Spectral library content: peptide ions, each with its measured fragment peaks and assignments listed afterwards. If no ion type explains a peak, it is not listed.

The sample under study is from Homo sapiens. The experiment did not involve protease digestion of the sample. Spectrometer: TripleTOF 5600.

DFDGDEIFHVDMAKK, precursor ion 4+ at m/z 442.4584
-----
235.1090 / 10000 = a(2)
975.5080 / 3464 = y(8)
1332.6700 / 2849 = y(11)
502.2440 / 2715 = y(13)^3
1217.6340 / 2678 = y(10)
828.4330 / 2537 = y(7)
1088.5680 / 2396 = y(9)
263.1030 / 2006 = b(2)
120.0810 / 1967 = immonium F
691.3840 / 1627 = y(6)
488.2510 / 1559 = y(8)^2
285.1360 / 1445 = FH internal
1199.6440 / 1324 = y(10)-H2O
129.1020 / 1226 = y(1)-H2O
1389.6960 / 1080 = y(12)
1486.7240 / 955 = y(13)-H2O
288.0830 / 886 = DGD internal
592.3190 / 884 = y(5)
477.2870 / 764 = y(4)
463.9020 / 736 = y(12)^3
245.0760 / 681 = DE internal
352.1630 / 564 = HVD internal
147.1120 / 506 = y(1)
110.0710 / 495 = immonium H
378.1330 / 491 = b(3)
275.2070 / 451 = y(2)
257.1400 / 416 = FH-CO internal
302.0970 / 412 = GDE internal
245.0930 / 399 = b(2)-H2O
384.2040 / 397 = FHV internal
417.1320 / 379 = b(4)-H2O
437.9580 / 376 = precursor-H2O^4
346.2520 / 319 = y(3)
130.0840 / 296 = y(1)-NH3
200.1410 / 286 = AK internal
499.2380 / 277 = FHVD internal
360.1200 / 275 = b(3)-H2O
483.2000 / 253 = HVDM internal
346.1400 / 237 = VDM internal
679.2310 / 229 = b(6)
413.7020 / 211 = y(14)^4
695.3300 / 201 = y(12)^2
1651.7390 / 179 = y(14)
358.1610 / 172 = DEI internal
-----
Posterior probability: 99%

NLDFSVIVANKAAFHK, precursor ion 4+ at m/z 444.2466
-----
985.5370 / 10000 = y(9)
1284.7610 / 6323 = y(12)
1098.6530 / 4658 = y(10)
502.2720 / 4417 = y(4)
431.2490 / 3374 = y(3)
284.1780 / 3157 = y(2)
676.3310 / 2644 = b(6)
559.2470 / 2502 = b(5)-H2O
200.1340 / 2466 = a(2)
343.1600 / 2400 = b(3)
573.3030 / 2292 = y(5)
427.2090 / 2092 = AAFH internal
701.4230 / 1954 = y(6)
577.2580 / 1837 = b(5)
366.8910 / 1639 = y(10)^3
332.1230 / 1606 = DFS-H2O internal
815.4580 / 1547 = y(7)
211.1100 / 1119 = b(2)-NH3
886.5080 / 1064 = y(8)
490.2430 / 878 = b(4)
473.2240 / 870 = b(4)-NH3
350.1360 / 812 = DFS internal
147.1150 / 716 = y(1)
129.1050 / 707 = y(1)-H2O
-----
Posterior probability: 99%

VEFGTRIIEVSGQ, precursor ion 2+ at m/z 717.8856
-----
1206.6600 / 10000 = y(11)
1144.6500 / 8701 = b(10)
1045.5710 / 8486 = b(9)
916.5330 / 6982 = b(8)
1288.6940 / 6904 = b(12)
1059.5880 / 6245 = y(10)
147.0760 / 5200 = y(1)
1231.6760 / 4436 = b(11)
1017.5720 / 4094 = a(9)
201.1260 / 4011 = a(2)
120.0840 / 3555 = immonium F
1189.6040 / 3276 = y(11)-NH3
786.4190 / 2947 = b(7)-NH3
130.0470 / 2686 = y(1)-NH3
-----
Posterior probability: 99%

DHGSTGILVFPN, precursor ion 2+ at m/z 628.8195
-----
1027.5260 / 10000 = b(10)
880.4630 / 9238 = b(9)
230.1140 / 6738 = y(2)
781.3880 / 6006 = b(8)
668.2950 / 2959 = b(7)
377.1860 / 1687 = y(3)
862.4530 / 1678 = b(9)-H2O
1009.5040 / 1527 = b(10)-H2O
763.3680 / 1339 = b(8)-H2O
650.2800 / 1025 = b(7)-H2O
213.0890 / 944 = y(2)-NH3
555.2140 / 923 = b(6)
537.1990 / 804 = b(6)-H2O
930.5100 / 663 = y(9)-NH3
498.2040 / 651 = b(5)
225.1010 / 610 = a(2)
999.5370 / 602 = a(10)
480.1890 / 593 = b(5)-H2O
852.4550 / 506 = a(9)
253.0990 / 475 = b(2)
753.3850 / 422 = a(8)
310.1170 / 357 = b(3)
-----
Posterior probability: 99%

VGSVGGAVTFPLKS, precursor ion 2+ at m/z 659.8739
-----
444.2840 / 10000 = y(4)
129.1020 / 3760 = a(2)
591.3470 / 3604 = y(5)
692.3890 / 3506 = y(6)
234.1450 / 3130 = y(2)
976.5480 / 2959 = y(10)
244.1320 / 2710 = b(3)
226.1190 / 2284 = b(3)-H2O
1219.6639 / 2220 = y(13)
157.0940 / 2114 = b(2)
919.5280 / 1942 = y(9)
862.5020 / 1895 = y(8)
1085.5890 / 1840 = b(12)
791.4810 / 1836 = y(7)
325.1850 / 1705 = b(4)-H2O
-----
Posterior probability: 99%